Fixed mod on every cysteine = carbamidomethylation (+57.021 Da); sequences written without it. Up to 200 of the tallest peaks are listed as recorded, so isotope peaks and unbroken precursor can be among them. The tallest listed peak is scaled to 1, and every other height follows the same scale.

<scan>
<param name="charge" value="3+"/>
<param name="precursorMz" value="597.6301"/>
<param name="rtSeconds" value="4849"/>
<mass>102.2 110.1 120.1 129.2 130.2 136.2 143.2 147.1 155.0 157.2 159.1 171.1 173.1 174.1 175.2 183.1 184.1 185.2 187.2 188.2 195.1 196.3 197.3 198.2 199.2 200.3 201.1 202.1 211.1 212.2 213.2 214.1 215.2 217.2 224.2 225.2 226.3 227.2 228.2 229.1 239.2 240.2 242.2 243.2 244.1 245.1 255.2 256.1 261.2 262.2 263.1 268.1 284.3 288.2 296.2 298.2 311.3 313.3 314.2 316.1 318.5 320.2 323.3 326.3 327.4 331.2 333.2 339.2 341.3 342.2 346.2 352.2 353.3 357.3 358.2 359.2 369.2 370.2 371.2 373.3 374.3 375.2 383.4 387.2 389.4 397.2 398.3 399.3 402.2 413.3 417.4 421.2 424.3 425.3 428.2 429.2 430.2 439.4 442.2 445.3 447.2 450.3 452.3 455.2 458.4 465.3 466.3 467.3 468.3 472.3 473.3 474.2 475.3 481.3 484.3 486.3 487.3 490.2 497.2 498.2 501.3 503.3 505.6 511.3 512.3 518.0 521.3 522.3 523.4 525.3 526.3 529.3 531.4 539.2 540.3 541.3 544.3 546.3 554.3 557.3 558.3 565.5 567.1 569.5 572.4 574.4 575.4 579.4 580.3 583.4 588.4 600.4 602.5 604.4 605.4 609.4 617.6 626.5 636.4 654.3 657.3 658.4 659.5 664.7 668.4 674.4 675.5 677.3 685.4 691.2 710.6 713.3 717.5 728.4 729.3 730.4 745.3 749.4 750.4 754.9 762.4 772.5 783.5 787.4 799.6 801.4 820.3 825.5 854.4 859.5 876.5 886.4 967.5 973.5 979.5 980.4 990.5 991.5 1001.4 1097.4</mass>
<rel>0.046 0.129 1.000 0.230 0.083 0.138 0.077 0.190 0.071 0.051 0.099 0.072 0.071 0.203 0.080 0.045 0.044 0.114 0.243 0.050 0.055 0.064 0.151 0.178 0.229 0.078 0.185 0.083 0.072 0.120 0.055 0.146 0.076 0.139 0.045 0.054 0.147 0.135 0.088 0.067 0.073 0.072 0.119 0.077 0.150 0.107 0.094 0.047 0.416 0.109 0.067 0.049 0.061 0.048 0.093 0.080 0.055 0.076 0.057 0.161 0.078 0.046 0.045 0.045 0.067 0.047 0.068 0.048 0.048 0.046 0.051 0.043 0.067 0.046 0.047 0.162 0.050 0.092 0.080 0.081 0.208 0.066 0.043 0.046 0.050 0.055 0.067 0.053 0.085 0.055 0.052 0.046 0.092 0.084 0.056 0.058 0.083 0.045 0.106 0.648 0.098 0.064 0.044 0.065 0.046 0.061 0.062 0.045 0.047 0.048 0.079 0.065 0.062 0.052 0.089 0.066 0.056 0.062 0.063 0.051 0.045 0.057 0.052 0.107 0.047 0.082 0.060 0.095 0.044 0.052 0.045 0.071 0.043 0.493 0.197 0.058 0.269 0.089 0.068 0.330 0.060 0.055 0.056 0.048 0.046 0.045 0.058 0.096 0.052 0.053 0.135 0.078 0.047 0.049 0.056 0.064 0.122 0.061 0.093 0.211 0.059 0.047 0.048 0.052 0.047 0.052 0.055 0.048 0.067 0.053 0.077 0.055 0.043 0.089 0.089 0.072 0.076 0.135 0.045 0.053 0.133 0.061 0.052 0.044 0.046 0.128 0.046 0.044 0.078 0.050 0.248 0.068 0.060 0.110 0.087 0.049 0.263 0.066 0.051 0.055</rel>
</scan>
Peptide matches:
1. QLAEDPFNNW(+31.99)VALNK [90%]
PTMs: dioxidation on W10 | Calculated mass: 1789.8635 Da | Cleavages seen: 13 of 14 | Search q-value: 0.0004 | Order taken from the database: Q1-L2
Labelled peaks: 120.1 imm F, 147.1 y1, 214.1 a2, 242.2 b2, 244.1 y2-NH3, 261.2 y2, 296.2 b3-NH3, 313.3 b3, 374.3 y3, 375.2 y3 isotope, 442.2 b4, 445.3 y4, 539.2 b5-H2O, 544.3 y5, 557.3 b5, 558.3 b5 isotope, 654.3 b6, 762.4 y6, 801.4 b7, 876.5 y7, 973.5 y8-NH3, 990.5 y8, 991.5 y8 isotope

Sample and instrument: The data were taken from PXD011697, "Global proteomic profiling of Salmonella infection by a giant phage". The sample analysed here came from Salmonella phage SPN3US. Sample details: material: cells; medium: M9CA medium with glucose. Peptides were produced with trypsin as the protease. The data come from Orbitrap Fusion Lumos. Low-resolution MS/MS; allow 0.5 m/z on fragment masses.